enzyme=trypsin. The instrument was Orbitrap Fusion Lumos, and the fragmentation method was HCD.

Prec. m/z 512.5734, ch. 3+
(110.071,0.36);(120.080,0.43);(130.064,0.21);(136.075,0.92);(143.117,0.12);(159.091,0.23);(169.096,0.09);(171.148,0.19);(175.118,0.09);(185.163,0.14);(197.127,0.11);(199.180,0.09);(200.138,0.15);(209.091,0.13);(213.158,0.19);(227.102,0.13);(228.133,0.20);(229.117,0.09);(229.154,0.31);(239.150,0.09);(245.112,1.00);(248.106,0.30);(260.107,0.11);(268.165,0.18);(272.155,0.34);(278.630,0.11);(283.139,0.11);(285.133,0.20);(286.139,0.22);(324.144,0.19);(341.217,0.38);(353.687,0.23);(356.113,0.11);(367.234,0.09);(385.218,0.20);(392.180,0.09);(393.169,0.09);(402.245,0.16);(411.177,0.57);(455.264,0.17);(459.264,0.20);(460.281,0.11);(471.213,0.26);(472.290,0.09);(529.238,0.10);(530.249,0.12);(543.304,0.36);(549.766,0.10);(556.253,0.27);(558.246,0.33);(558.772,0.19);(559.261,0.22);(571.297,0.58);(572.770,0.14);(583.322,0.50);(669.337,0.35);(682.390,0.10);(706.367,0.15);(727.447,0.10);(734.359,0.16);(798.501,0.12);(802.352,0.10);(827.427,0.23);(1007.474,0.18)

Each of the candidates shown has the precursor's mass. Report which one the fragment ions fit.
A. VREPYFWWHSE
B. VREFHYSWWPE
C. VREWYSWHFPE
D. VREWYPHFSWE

C, sequence VREWYSWHFPE. Number of matched b and y ions: 1 for A, 3 for B, 9 for C and 4 for D.

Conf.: firm
Identified fragments:
ion	m/z
immonium H	110.07
b_2-NH3++	120.08
immonium Y	136.08
immonium W	159.09
y_2-H2O+	227.10
b_2-NH3+	239.15
y_2+	245.11
b_3+	385.22
y_3+	392.18
internal SWH	411.18
internal WHF	471.21
y_4+	529.24
a_4+	543.30
internal SWHF	558.25
b_4+	571.30
b_8++	572.77
a_5+	706.37
b_5+	734.36
y_6+	802.35
b_7+	1007.47